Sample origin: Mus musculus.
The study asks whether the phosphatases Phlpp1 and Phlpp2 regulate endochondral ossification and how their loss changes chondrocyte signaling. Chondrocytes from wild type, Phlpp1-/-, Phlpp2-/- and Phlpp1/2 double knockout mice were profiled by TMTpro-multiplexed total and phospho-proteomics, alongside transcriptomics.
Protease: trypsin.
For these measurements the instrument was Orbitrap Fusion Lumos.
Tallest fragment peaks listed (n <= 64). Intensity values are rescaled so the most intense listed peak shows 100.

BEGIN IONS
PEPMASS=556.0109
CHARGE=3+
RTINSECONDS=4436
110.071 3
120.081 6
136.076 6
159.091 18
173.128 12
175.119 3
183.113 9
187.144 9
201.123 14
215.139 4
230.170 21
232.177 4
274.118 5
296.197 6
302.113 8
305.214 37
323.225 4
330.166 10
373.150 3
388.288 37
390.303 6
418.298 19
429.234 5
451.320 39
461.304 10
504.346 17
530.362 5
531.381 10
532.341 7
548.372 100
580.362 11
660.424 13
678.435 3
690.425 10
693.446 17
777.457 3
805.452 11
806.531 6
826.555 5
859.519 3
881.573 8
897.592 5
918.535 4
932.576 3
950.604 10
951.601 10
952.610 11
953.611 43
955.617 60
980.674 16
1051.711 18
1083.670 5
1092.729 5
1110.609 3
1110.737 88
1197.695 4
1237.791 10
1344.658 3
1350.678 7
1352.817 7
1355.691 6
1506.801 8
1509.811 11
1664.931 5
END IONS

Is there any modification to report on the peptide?
Yes, this peptide carries a TMTpro tag on K7 and a TMTpro tag on K9.

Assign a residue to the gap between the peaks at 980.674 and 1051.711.
The residue mass of alanine (A) is 71.037, which matches the gap of 71.037.

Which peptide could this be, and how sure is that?
#1 VTLDWAK(+304.21)PK(+304.21) (near certain)

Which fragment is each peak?
159.09 Imm-W | 173.13 a2 | 183.11 b2-H2O | 201.12 b2 | 296.20 b3-H2O | 305.21 whole tag | 330.17 int(TLD) | 373.15 int(DWA) | 429.23 b4 | 451.32 y1 | 530.36 y2-H2O | 548.37 y2 | 690.43 int(WAK(+304.21)) | 805.45 int(DWAK(+304.21)) | 980.67 y3 | 1051.71 y4 | 1197.70 b8-H2O | 1237.79 y5 | 1352.82 y6

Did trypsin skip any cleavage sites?
Zero missed sites.